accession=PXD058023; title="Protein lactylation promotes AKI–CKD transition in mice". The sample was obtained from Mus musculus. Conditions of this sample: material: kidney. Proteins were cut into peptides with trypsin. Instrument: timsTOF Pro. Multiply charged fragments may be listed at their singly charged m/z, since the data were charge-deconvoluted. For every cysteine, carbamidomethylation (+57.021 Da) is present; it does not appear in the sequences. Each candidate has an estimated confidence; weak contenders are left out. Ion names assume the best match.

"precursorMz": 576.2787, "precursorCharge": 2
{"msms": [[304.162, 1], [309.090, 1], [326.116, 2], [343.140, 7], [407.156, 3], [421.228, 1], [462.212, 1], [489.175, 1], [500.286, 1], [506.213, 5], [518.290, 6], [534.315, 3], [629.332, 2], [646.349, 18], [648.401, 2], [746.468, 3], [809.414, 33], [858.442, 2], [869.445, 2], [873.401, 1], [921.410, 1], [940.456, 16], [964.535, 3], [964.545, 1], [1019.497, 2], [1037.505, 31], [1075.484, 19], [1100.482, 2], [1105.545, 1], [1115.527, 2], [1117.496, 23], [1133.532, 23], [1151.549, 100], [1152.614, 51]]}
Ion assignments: {"y2+": 304.162, "y3+": 518.290, "y4+": 646.349, "y5+": 809.414, "y6+": 940.456, "y7+": 1037.505, "b3+": 343.140, "b4+": 506.213, "y3-H2O+": 500.286, "y4-NH3+": 629.332, "y6-NH3++": 462.212, "y7-H2O+": 1019.497, "b3-NH3+": 326.116, "b4-NH3+": 489.175, "parent+": 1151.549}
Proposed sequence: NPMYQK[hydroxyisobutyryl]ER - 0.90
Mods: hydroxyisobutyrylation on K6; Bonds covered: 6 of 7; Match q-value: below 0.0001; Organism: Mus musculus